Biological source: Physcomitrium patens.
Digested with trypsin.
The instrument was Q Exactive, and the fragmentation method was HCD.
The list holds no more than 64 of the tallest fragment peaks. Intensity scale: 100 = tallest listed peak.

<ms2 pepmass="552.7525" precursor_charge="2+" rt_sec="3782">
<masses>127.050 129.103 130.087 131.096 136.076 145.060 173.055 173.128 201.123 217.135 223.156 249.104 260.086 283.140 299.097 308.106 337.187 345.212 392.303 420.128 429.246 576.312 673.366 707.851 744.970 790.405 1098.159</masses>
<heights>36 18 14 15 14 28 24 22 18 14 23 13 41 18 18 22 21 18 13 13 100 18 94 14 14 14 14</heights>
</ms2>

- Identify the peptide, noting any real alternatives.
  GDSGDPFPGQK
Posterior probability: 99%
Not ruled out: -

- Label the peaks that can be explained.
  429.246: y4, 576.312: y5, 673.366: y6, 337.187: y6(2+), 173.055: b2, 260.086: b3, 129.103: y1-H2O, 130.087: y1-NH3, 299.097: b4-H2O, 145.060: a2, 283.140: PGQ internal

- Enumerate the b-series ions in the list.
  b2 and b3.

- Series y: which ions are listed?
  y4, y5 and y6.